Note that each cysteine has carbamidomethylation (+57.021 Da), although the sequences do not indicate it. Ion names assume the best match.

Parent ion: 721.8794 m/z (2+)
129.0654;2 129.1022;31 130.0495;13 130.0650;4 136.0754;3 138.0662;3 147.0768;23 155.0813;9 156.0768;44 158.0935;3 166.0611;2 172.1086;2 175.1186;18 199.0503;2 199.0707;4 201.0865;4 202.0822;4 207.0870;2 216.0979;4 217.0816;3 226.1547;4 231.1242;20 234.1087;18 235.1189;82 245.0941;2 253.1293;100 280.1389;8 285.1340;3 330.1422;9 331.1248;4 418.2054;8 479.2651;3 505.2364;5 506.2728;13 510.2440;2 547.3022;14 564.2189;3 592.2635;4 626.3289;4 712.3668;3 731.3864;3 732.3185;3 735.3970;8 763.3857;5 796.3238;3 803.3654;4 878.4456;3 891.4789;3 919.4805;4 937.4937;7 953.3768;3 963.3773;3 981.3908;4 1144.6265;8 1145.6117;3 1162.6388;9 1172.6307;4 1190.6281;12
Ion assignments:
- 156.0768: y1
- 253.1293: y2
- 506.2728: y5
- 731.3864: y8
- 878.4456: y9
- 201.0865: b2
- 712.3668: b6
- 937.4937: b9
- 1190.6281: b12
- 138.0662: y1-H2O
- 235.1189: y2-H2O
- 547.3022: b5-H2O
- 919.4805: b9-H2O
- 1172.6307: b12-H2O
- 1162.6388: a12
Peptide: EAVKHFGPAPGVPH
Match confidence: 75%

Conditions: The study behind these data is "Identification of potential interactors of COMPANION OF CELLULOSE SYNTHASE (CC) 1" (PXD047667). The sample under study is from Arabidopsis thaliana. Sample conditions: material: seedlings; time: 10 days growth; medium: liquid half-strength Murashige and Skoog with 1% sucrose; extract: microsomal fraction, anti-GFP immunoprecipitation. enzyme=trypsin. Which instrument and fragmentation? Q Exactive HF and HCD.